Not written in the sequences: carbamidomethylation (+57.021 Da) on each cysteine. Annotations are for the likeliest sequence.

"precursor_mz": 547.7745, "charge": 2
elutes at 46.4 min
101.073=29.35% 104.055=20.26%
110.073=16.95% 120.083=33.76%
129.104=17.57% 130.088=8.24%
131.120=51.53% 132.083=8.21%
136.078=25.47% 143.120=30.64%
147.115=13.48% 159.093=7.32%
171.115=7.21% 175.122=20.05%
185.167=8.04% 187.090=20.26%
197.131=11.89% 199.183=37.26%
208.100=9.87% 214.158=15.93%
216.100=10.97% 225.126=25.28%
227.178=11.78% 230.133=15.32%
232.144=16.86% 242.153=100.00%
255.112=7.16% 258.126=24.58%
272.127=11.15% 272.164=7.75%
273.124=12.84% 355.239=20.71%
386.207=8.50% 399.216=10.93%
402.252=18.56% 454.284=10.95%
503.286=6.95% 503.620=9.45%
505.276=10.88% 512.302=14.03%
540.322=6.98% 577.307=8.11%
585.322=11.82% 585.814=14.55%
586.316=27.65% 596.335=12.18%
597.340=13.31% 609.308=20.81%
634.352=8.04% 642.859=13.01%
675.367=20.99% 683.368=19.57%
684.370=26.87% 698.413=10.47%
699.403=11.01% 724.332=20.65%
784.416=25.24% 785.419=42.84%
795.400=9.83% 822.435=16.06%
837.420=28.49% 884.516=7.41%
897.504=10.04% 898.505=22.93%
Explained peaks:
y1 175.122
y5 609.308
y6 724.332
y7 837.420
b2 258.126
a2 230.133
Imm-Y 136.078
Imm-W 159.093
Possible sequences:
1) AWLDAYEAR, 0.90
Modifications: none
Chemical formula: C50H71N13O15
Precursor error: +13.9 ppm
Share of listed intensity explained: 14%
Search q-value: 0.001
Organism: Carnobacterium maltaromaticum
Order not fixed by the main ion series: A1-W2, A5-A8
Looks chimeric with: IQLIGSQLTSGHGIGR [z=3] - y2 232.144, b2 242.153, b3 355.239, y4 402.252, y6 596.335, y7 683.368, y8 784.416, y9 897.504

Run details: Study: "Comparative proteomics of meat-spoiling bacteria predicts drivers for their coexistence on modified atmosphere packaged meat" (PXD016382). Sample conditions: material: bacterial cells; medium: meat simulation medium; time: exponential growth phase. The peptides result from digestion with trypsin. Spectra were recorded on Q Exactive HF-X using HCD fragmentation.